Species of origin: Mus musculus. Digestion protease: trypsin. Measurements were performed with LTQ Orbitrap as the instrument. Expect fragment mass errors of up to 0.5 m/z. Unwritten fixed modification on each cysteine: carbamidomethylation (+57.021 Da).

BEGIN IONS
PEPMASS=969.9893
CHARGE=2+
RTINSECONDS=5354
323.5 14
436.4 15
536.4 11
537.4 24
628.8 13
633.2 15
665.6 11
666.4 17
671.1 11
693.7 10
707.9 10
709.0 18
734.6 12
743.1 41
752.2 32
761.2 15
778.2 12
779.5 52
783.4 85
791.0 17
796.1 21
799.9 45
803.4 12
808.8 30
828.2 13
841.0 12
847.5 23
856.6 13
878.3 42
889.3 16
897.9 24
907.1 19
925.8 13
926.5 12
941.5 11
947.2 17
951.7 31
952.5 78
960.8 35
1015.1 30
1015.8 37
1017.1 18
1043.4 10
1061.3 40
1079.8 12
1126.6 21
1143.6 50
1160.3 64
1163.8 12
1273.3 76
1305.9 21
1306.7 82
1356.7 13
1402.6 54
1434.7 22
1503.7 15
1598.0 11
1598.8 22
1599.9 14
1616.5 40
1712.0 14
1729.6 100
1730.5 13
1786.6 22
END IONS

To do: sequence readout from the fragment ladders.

The precursor's neutral mass is 1937.964 Da, given m/z 969.9893 and charge 2+.

y ladder from the C-terminus, baseline water + proton = 19.018:
y? 436.4: +417.4 = an unresolved gap
y? 537.4: +101.0 = T
y? 666.4: +129.0 = E
y? 779.5: +113.1 = L/I
y? 878.3: +98.8 = V
y? 1015.8: +137.5 = H
y? 1143.6: +127.8 = K/Q
y? 1306.7: +163.1 = Y
y? 1434.7: +128.0 = K/Q
Intact peptide (MH+) less the final y ion: 504.3 = an unresolved gap

Reading the b ions from the N-terminus, with a proton (1.007) as the start:
b? 633.2: +632.2 = an unresolved gap
b? 796.1: +162.9 = Y
b? 1061.3: +265.2 = a gap, perhaps H + K/Q
b? 1160.3: +99.0 = V
b? 1273.3: +113.0 = L/I
b? 1402.6: +129.3 = E
b? 1503.7: +101.1 = T
b? 1616.5: +112.8 = L/I
b? 1729.6: +113.1 = L/I
b? 1786.6: +57.0 = G
MH+ - H2O - last b ion: 134.4 = an unresolved gap

Sequence with mass gaps: [504.3 Da](K/Q)Y(K/Q)HVLETLLG[134.4 Da]. Mass does not tell L from I, so L stands for either.

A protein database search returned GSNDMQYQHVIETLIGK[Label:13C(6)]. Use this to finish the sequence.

GSNDM accounts for the 504.3 gap (calc. 504.164).
K[Label:13C(6)] accounts for the 134.4 gap (calc. 134.115).
Total: 1937.961 Da calculated, 1937.964 Da from the precursor.

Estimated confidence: confident
Ions assigned: y4+ (436.4) | y5+ (537.4) | b6+ (633.2) | y6+ (666.4) | y12-H2O++ (709.0) | b13++ (752.2) | b7-H2O+ (778.2) | y7+ (779.5) | y13++ (783.4) | b7+ (796.1) | b14++ (808.8) | y14++ (841.0) | y8+ (878.3) | y15++ (897.9) | b8-NH3+ (907.1) | y16++ (941.5) | p-H2O++ (960.8) | y9+ (1015.8) | b9-H2O+ (1043.4) | b9+ (1061.3) | y10-NH3+ (1126.6) | y10+ (1143.6) | b10+ (1160.3) | b11+ (1273.3) | y11+ (1306.7) | b12+ (1402.6) | y12+ (1434.7) | b13+ (1503.7) | b14+ (1616.5) | b15+ (1729.6) | b15+ isotope (1730.5) | b16+ (1786.6)